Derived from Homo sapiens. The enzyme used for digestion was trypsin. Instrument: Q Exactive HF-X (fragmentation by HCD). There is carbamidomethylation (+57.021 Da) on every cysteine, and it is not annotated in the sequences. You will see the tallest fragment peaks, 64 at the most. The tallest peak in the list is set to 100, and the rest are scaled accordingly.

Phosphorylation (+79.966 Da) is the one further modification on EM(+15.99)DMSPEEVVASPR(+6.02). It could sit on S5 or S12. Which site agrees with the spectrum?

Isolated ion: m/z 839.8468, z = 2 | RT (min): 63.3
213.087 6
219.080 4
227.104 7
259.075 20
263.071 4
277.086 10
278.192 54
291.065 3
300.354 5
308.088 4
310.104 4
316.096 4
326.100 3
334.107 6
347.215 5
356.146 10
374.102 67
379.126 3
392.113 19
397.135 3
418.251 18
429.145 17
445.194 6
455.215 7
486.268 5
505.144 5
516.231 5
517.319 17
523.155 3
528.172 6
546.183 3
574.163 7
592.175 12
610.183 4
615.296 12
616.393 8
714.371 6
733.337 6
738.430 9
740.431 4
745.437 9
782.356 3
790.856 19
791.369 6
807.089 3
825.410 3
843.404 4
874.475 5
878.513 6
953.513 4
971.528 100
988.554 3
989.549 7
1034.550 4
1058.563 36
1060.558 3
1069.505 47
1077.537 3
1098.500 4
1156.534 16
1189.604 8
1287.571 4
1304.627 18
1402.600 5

The site is S12, that is, EM(+15.99)DMSPEEVVAS(+79.97)PR(+6.02). With the modification on S12 there is a fit to y5 at 615.296, y6 at 714.371 and y9 at 1069.505; with it on S5 there is not.

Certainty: 0.99
Assigned peaks: b2-CH4SO = 213.087; internal MS = 219.080; internal PE = 227.104; b2-H2O = 259.075; internal M(+15.99)D = 263.071; b2 = 277.086; y2 = 278.192; internal DMS-H2O = 316.096; internal DMS = 334.107; y3-H3PO4 = 347.215; internal PEE = 356.146; b3-H2O = 374.102; b3 = 392.113; y4-H3PO4 = 418.251; y3 = 445.194; internal PEEV = 455.215; y9-H3PO4^2+ = 486.268; b4-H2O = 505.144; y4 = 516.231; y5-H3PO4 = 517.319; b4 = 523.155; b5-CH4SO = 546.183; b5-H2O = 592.175; b5 = 610.183; y5 = 615.296; y6-H3PO4 = 616.393; y6 = 714.371; y7-H3PO4 = 745.437; precursor-H3PO4^2+ = 790.856; y7-H2O = 825.410; y7 = 843.404; y8-H3PO4 = 874.475; y9-H3PO4 = 971.528; y10-H3PO4 = 1058.563; y9 = 1069.505; y10 = 1156.534; y11-H3PO4 = 1189.604; y11 = 1287.571; y12-H3PO4 = 1304.627; y12 = 1402.600